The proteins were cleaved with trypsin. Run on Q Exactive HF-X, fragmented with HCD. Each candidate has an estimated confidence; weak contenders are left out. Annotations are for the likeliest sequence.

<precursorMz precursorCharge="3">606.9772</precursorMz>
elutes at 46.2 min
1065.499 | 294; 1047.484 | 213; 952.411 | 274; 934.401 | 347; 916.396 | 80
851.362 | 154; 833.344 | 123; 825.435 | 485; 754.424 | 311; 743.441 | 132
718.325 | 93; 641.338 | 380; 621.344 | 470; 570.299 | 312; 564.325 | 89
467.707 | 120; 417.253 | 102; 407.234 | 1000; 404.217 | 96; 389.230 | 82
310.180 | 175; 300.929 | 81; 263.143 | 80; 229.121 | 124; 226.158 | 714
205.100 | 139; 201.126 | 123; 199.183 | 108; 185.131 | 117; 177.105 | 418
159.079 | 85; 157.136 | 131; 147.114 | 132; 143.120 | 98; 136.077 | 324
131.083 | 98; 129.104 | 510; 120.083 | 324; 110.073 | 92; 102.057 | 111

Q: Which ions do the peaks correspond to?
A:
310.180  y2 +KY
407.234  y3 +P
570.299  y4 +Y
641.338  y5 +A
754.424  y6 +I
851.362  b7
952.411  b8 +T
1065.499  b9 +L
718.325  b6-H2O
934.401  b8-H2O
467.707  b8-H2O(2+)
1047.484  b9-H2O
102.057  a1
131.083  internal TG-CO
157.136  internal IA-CO
159.079  internal TG
185.131  internal IA
226.158  internal PK
136.077  immonium Y

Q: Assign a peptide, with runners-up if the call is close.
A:
- ETGRYEDTLIAYPKY, probability 0.99

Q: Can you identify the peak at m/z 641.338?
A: The peak at m/z 641.338 comes from y5, that is, the last 5 residues (AYPKY), charge 1+.